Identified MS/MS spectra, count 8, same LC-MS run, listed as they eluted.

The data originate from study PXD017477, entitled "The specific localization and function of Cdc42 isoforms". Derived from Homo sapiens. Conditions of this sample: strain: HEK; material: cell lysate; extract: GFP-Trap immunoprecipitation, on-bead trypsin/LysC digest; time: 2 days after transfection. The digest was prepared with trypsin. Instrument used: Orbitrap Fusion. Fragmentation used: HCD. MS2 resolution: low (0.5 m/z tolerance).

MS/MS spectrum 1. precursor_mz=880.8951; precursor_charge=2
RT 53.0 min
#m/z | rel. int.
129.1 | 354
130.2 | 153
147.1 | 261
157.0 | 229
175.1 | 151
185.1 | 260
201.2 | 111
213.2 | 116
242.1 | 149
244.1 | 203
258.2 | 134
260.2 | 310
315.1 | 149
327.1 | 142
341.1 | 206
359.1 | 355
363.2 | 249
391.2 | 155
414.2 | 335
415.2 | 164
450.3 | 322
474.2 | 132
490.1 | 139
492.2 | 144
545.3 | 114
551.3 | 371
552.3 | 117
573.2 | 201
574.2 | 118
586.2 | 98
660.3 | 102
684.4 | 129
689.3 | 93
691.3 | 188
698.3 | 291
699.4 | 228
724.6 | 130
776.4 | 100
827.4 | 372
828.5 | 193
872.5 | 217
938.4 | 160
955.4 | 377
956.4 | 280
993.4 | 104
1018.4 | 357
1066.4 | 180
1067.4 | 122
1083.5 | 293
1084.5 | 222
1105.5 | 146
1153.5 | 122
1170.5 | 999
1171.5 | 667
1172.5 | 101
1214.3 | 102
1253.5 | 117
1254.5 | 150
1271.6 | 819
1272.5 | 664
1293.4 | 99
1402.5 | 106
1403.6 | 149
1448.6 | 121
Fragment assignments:
147.1 y1
260.2 y2
363.2 y3
450.3 y4
551.3 y5
698.3 y6
827.4 y7
955.4 y8
1083.5 y9
1170.5 y10
1271.6 y11
1402.5 y12
157.0 b2
244.1 b3
359.1 b4
490.1 b5
242.1 y2-H2O
938.4 y8-NH3
1066.4 y9-NH3
1153.5 y10-NH3
1253.5 y11-H2O
1254.5 y11-NH3
341.1 b4-H2O
573.2 b6-H2O
660.3 b7-H2O
129.1 a2
552.3 y5 isotope
828.5 y7 isotope
956.4 y8 isotope
1067.4 y9-NH3 isotope
1084.5 y9 isotope
1171.5 y10 isotope
1272.5 y11 isotope
What it could be:
1. VGSDMTSQQEFTSCLK [good, 90%]
Observed mass: 1759.776 Da

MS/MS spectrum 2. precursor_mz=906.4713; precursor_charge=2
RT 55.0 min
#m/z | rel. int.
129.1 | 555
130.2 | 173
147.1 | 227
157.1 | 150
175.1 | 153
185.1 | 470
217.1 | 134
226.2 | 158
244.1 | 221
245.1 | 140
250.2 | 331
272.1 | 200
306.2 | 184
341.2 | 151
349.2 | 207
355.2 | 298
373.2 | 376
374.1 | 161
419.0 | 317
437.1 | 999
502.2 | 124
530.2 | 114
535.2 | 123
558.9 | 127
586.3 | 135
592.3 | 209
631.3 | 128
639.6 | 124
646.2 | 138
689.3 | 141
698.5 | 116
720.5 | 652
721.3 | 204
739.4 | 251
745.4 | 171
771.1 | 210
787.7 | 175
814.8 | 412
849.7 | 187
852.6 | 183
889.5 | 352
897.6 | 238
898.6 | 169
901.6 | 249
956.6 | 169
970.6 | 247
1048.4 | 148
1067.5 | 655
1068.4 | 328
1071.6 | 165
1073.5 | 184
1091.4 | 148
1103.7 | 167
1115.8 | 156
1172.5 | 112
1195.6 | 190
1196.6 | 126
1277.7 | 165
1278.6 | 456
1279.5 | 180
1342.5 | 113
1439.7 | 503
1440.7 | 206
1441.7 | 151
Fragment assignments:
147.1 y1
250.2 y2
349.2 y3
535.2 y5
592.3 y6
739.4 y7
852.6 y8
1067.5 y11
1195.6 y12
1342.5 y13
1439.7 y14
720.5 y14^2+
771.1 y15^2+
814.8 y16^2+
185.1 b2
272.1 b3
373.2 b4
745.4 b7
1073.5 b11
1277.7 b13
639.6 b13^2+
129.1 y1-H2O
355.2 b4-H2O
157.1 a2
244.1 a3
897.6 precursor-H2O^2+
1068.4 y11 isotope
1196.6 y12 isotope
1440.7 y14 isotope
What it could be:
1. LASTPFKGGTLFGGEVCK [good, 90%]
Observed mass: 1810.928 Da

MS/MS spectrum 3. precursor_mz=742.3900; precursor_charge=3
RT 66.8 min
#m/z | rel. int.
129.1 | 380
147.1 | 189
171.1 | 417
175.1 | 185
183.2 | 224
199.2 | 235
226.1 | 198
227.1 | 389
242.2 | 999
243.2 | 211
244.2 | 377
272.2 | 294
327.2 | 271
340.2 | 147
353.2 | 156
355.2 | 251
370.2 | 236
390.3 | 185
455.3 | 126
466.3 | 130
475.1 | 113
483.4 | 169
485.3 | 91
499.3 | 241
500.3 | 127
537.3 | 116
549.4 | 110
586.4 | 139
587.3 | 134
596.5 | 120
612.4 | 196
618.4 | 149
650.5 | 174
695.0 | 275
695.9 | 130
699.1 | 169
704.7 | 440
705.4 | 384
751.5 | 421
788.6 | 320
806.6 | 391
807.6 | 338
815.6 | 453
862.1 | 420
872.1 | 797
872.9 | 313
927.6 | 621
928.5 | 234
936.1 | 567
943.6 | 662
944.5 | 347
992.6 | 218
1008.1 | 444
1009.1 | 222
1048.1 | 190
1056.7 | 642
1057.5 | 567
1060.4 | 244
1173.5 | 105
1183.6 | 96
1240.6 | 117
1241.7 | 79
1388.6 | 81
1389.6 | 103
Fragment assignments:
147.1 y1
1060.4 y9
1173.5 y10
1388.6 y12
695.0 y12^2+
751.5 y13^2+
815.6 y14^2+
872.1 y15^2+
936.1 y16^2+
992.6 y17^2+
1056.7 y19^2+
704.7 y19^3+
171.1 b2
242.2 b3
355.2 b4
483.4 b5
596.5 b6
129.1 y1-H2O
466.3 b5-NH3
327.2 a4
455.3 a5
What it could be:
1. IGALQLQLSQLHEQCSSLEK [good, 90%]
Observed mass: 2224.148 Da

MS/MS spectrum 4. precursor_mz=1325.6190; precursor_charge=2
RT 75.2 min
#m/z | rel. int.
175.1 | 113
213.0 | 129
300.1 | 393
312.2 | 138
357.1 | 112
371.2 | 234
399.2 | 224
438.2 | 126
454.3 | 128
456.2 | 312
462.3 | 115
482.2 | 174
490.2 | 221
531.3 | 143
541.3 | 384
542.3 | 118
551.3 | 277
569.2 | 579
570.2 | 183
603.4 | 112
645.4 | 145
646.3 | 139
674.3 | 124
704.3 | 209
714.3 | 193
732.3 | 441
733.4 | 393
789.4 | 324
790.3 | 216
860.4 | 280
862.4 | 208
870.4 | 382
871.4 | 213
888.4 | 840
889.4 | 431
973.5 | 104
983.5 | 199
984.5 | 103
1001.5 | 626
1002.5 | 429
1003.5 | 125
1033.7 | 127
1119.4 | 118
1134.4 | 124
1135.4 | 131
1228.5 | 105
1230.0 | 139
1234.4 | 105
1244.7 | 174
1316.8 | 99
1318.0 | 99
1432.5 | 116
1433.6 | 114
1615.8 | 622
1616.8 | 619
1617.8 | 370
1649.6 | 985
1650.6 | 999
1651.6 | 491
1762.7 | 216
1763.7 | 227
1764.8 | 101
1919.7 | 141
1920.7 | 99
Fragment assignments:
531.3 y5
646.3 y6
733.4 y7
870.4 y8
1033.7 y9
1134.4 y10
1649.6 y15
1762.7 y16
300.1 b3
399.2 b4
456.2 b5
569.2 b6
732.3 b7
789.4 b8
888.4 b9
1001.5 b10
438.2 b5-H2O
551.3 b6-H2O
714.3 b7-H2O
983.5 b10-H2O
371.2 a4
541.3 a6
704.3 a7
860.4 a9
973.5 a10
1316.8 precursor-H2O^2+
570.2 b6 isotope
871.4 y8 isotope
889.4 b9 isotope
984.5 b10-H2O isotope
1002.5 b10 isotope
1650.6 y15 isotope
1763.7 y16 isotope
What it could be:
1. SPDVGLYGVIPECGETYHSDLAEAK [good, 90%]
Observed mass: 2649.223 Da

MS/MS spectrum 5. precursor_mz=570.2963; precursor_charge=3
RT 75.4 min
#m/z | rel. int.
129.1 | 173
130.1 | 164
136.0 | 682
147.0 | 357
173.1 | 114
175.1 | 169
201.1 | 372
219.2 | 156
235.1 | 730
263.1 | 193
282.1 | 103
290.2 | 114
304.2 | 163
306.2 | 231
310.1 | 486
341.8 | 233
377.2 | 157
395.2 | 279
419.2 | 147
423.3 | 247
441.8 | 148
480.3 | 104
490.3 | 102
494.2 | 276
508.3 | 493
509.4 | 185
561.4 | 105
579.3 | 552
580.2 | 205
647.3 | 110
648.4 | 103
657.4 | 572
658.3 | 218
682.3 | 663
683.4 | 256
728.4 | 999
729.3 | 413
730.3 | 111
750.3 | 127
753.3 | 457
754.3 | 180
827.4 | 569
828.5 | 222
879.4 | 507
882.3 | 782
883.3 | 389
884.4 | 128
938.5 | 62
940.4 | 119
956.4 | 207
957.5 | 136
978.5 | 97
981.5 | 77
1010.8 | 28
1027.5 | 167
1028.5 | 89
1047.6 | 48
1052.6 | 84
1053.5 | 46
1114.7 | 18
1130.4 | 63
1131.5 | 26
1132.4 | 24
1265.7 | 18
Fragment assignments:
147.0 y1
310.1 y2
423.3 y3
494.2 y4
657.4 y5
728.4 y6
827.4 y7
956.4 y8
1027.5 y9
1130.4 y10
282.1 b3
395.2 b4
508.3 b5
579.3 b6
290.2 b6^2+
682.3 b7
341.8 b7^2+
753.3 b8
882.3 b9
441.8 b9^2+
981.5 b10
1052.6 b11
129.1 y1-H2O
938.5 y8-H2O
490.3 b5-H2O
561.4 b6-H2O
377.2 b8^2+ or b4-H2O
136.0 immonium Y
509.4 b5 isotope
580.2 b6 isotope
658.3 y5 isotope
683.4 b7 isotope
729.3 y6 isotope
754.3 b8 isotope
828.5 y7 isotope
883.3 b9 isotope
957.5 y8 isotope
1028.5 y9 isotope
1053.5 b11 isotope
1131.5 y10 isotope
What it could be:
1. HGSILACAEVAYALYK [good, 90%]
Observed mass: 1707.867 Da

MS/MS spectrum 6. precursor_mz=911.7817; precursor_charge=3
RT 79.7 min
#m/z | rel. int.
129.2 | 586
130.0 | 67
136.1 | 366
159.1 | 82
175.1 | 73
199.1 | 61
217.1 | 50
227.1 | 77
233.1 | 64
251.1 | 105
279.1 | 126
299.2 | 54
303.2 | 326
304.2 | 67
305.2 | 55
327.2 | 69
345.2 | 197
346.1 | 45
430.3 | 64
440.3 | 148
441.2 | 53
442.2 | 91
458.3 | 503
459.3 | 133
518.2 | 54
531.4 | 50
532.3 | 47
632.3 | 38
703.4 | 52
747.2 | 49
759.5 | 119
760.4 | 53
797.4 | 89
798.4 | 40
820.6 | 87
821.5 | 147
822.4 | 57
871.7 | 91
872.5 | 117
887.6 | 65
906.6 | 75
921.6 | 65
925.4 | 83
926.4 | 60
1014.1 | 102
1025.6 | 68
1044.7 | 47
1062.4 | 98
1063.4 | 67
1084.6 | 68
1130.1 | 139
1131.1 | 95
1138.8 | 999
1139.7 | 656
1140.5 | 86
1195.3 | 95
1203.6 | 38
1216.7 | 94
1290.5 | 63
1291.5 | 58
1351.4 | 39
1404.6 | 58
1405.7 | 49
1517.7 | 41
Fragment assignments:
175.1 y1
303.2 y2
531.4 y4
797.4 y6
925.4 y7
1062.4 y8
1290.5 y10
1404.6 y11
1517.7 y12
759.5 y12^2+
1025.6 y16^2+
1138.8 y18^2+
1195.3 y19^2+
217.1 b2
345.2 b3
458.3 b4
1216.7 b10
199.1 b2-H2O
327.2 b3-H2O
440.3 b4-H2O
430.3 a4
136.1 immonium Y
459.3 b4 isotope
798.4 y6 isotope
926.4 y7 isotope
1063.4 y8 isotope
1291.5 y10 isotope
1405.7 y11 isotope
What it could be:
1. SEKIPEYQQLLNDIHQCYLDQR [good, 90%]
Observed mass: 2732.323 Da

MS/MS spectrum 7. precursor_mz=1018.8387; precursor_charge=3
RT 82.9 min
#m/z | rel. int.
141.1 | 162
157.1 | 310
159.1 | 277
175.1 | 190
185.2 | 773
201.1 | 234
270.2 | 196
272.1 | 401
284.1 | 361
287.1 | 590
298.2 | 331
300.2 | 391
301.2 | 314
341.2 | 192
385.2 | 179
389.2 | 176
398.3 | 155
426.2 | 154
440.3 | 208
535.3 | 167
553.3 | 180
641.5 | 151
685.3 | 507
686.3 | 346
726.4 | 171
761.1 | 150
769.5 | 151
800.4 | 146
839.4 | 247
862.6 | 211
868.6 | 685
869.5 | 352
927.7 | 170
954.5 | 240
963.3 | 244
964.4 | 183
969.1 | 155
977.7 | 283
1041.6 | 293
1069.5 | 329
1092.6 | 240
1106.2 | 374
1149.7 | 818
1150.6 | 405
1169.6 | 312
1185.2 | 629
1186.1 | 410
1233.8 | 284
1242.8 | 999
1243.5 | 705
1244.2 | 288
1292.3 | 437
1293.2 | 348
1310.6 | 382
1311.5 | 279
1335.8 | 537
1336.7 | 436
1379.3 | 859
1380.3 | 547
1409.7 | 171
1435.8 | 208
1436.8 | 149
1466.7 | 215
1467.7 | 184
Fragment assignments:
284.1 y2
839.4 y7
954.5 y8
1069.5 y9
535.3 y9^2+
641.5 y11^2+
1409.7 y12
769.5 y13^2+
862.6 y14^2+
977.7 y16^2+
1041.6 y17^2+
1106.2 y18^2+
1149.7 y19^2+
1185.2 y20^2+
1242.8 y21^2+
1292.3 y22^2+
1335.8 y23^2+
1379.3 y24^2+
1435.8 y25^2+
185.2 b2
298.2 b3
385.2 b4
1233.8 y21-H2O^2+
553.3 b6-H2O
157.1 a2
270.2 a3
159.1 immonium W
What it could be:
1. LALSSVDASEQTEWQQLVDDAKENLHK [firm, 99%]
Precursor error: +0.0 ppm
Intensity explained: 47%
Observed mass: 3053.494 Da

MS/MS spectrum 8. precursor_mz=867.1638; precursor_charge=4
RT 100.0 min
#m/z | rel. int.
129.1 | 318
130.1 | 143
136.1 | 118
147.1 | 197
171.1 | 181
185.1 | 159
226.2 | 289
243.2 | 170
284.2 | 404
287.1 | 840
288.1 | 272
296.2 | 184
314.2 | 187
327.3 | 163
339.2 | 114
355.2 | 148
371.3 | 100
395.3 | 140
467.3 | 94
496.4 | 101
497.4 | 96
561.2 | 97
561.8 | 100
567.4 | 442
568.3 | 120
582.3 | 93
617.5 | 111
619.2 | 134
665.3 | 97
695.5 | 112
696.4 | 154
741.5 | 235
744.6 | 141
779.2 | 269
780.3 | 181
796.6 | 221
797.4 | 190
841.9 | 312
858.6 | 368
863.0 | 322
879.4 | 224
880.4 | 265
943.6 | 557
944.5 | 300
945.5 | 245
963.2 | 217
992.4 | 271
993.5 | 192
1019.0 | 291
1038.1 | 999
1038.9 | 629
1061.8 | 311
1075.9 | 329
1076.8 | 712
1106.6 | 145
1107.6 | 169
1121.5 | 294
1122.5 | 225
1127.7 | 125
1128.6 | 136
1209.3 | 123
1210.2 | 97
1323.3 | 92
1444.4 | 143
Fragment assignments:
147.1 y1
741.5 y7
371.3 y7^2+
314.2 b3
665.3 b6
879.4 b8
992.4 b9
1121.5 b10
561.2 b10^2+
129.1 y1-H2O
296.2 b3-H2O
395.3 b4-H2O
185.1 a2
1107.6 y19-H2O^2+ or b29^3+
863.0 precursor-H2O^4+
993.5 b9 isotope
1122.5 b10 isotope
What it could be:
1. DPTVHDDVLELEM[+15.9949]DELNRHECM[+15.9949]APLTALVK [good, 85%]
Observed mass: 3464.626 Da